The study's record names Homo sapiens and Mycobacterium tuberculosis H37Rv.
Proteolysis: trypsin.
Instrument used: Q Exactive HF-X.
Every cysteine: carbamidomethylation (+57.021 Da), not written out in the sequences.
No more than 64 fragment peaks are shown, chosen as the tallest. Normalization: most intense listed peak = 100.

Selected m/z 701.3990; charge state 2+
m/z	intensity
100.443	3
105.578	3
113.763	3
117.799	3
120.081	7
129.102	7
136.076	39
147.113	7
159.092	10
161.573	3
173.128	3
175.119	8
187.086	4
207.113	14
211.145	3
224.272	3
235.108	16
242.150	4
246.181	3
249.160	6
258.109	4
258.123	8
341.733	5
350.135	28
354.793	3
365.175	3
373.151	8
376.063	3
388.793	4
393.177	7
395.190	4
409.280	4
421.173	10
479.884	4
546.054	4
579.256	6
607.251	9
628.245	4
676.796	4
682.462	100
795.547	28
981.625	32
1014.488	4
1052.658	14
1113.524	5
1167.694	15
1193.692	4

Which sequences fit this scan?
YADAWIPIVVVR, probability 99%

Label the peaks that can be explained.
136.076 (Imm-Y), 159.092 (Imm-W), 175.119 (y1), 207.113 (a2), 211.145 (internal IP), 235.108 (b2), 258.109 (internal ADA), 258.123 (internal AW), 341.733 (y6^2+), 350.135 (b3), 373.151 (internal DAW), 393.177 (a4), 409.280 (internal PIVV), 421.173 (b4), 579.256 (a5), 607.251 (b5), 682.462 (y6), 795.547 (y7), 981.625 (y8), 1052.658 (y9), 1167.694 (y10)

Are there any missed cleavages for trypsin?
Count: 0.

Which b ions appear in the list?
b2, b3, b4 and b5.